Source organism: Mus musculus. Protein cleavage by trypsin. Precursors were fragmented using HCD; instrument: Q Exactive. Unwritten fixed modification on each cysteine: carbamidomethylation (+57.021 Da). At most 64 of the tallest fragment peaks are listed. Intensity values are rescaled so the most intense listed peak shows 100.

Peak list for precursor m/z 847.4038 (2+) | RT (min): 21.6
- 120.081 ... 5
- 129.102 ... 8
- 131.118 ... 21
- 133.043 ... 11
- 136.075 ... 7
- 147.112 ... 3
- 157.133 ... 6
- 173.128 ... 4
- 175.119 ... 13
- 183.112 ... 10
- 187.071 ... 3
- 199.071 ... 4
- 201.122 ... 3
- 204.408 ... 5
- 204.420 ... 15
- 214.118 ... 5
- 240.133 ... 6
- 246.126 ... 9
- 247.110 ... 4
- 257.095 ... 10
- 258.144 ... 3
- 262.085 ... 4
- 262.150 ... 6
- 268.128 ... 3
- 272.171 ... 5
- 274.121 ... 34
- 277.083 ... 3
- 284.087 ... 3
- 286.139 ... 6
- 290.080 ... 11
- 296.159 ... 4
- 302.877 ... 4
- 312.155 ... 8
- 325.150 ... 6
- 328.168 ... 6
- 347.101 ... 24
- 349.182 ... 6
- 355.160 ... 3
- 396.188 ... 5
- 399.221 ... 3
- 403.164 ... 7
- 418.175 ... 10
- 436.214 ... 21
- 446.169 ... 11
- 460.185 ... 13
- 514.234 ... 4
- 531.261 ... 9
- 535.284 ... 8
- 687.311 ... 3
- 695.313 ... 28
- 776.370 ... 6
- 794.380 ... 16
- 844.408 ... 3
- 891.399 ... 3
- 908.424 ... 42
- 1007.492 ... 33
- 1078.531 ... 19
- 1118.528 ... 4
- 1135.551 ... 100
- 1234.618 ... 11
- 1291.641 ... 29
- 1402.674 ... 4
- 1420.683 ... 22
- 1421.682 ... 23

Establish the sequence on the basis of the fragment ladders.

The neutral mass is 1692.793 Da for the 2+ precursor at m/z 847.4038.

y ladder from the C-terminus, baseline water + proton = 19.018:
y1 175.119: +156.101 = R
y2 262.150: +87.031 = S
y3 349.182: +87.032 = S
y4 436.214: +87.032 = S
y5 535.284: +99.070 = V
y6 695.313: +160.029 = C(+57.02)
y7 794.380: +99.067 = V
y8 908.424: +114.044 = N
y9 1007.492: +99.068 = V
y10 1078.531: +71.039 = A
y11 1135.551: +57.020 = G
y12 1234.618: +99.067 = V
y13 1291.641: +57.023 = G
y14 1420.683: +129.042 = E
Going from the last y ion to the whole peptide (MH+): 273.12 = a gap that could be C(+57.02) + L/I, or S + W

b series, N-terminal end first, starting from the mass of a proton (1.007):
b2 274.121: +273.114 = a gap that could be C(+57.02) + L/I, or S + W
b3 403.164: +129.043 = E
b4 460.185: +57.021 = G
b? 687.311: +227.126 = a gap that could be A + R, or L/I + N, or Q + V

From these steps alone: {273.114}EGVGAVNVCVSSSR.

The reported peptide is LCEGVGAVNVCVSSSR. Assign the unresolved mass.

LC[Carbamidomethyl] weighs 273.115, for the gap of 273.114.
Its calculated mass is 1692.792 Da, and the precursor gives 1692.793.

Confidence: secure, 99%
Ion assignments: 133.04 = imm. C(cam), 175.12 = y1, 187.07 = internal-EG, 214.12 = internal-VN, 246.13 = a2, 262.09 = internal-CE-CO, 262.15 = y2, 268.13 = internal-EGV-H2O, 274.12 = b2, 286.14 = internal-EGV, 290.08 = internal-CE, 347.10 = internal-CEG, 349.18 = y3, 403.16 = b3, 436.21 = y4, 446.17 = internal-CEGV, 460.19 = b4, 535.28 = y5, 687.31 = b7, 695.31 = y6, 776.37 = y7-H2O, 794.38 = y7, 891.40 = y8-NH3, 908.42 = y8, 1007.49 = y9, 1078.53 = y10, 1118.53 = y11-NH3, 1135.55 = y11, 1234.62 = y12, 1291.64 = y13, 1402.67 = y14-H2O, 1420.68 = y14, 1421.68 = y14 isotope